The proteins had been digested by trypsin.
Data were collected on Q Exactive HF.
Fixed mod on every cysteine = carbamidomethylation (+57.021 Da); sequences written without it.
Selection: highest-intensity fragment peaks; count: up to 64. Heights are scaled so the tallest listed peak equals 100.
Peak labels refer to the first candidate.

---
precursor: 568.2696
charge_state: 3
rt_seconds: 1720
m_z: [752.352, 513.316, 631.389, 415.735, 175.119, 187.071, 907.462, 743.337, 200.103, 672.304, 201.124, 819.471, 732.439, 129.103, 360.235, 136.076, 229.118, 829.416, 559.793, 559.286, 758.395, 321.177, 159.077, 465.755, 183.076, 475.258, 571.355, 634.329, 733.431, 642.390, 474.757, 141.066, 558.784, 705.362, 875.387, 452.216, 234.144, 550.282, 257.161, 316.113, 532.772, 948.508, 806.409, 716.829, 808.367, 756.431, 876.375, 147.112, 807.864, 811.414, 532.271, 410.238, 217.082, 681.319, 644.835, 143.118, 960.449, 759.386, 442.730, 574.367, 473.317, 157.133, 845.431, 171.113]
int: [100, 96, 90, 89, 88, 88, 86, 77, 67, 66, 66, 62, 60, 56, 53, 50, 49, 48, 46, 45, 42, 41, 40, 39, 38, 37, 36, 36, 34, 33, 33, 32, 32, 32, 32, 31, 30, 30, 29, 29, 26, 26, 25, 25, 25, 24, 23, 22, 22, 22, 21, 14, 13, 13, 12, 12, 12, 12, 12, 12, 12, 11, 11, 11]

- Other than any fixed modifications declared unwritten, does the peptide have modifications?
  Nope.

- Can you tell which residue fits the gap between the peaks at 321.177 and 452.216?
  Spacing 131.039 -> methionine (M), residue mass 131.040.

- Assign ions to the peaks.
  {"147.112": "y1 +K", "234.144": "y2 +S", "321.177": "y3 +S", "452.216": "y4 +M", "672.304": "y6 +GY", "743.337": "y7 +A", "716.829": "y13++", "752.352": "y14++ +A", "200.103": "b2 +AQ", "829.416": "b8", "960.449": "b9 +M", "129.103": "y1-H2O", "807.864": "y15-NH3++", "183.076": "b2-NH3", "811.414": "b8-H2O", "136.076": "imm Y", "808.367": "y15-NH3++ 13C"}

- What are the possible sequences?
  1. AQALRDSSMAGYMSSK	99%

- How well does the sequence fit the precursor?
  A theoretical m/z of 568.2678 puts the error at +3.2 ppm.

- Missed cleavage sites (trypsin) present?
  Total missed: 1 (after R5).

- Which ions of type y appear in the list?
  y1, y2, y3, y4, y6, y7, y13 and y14.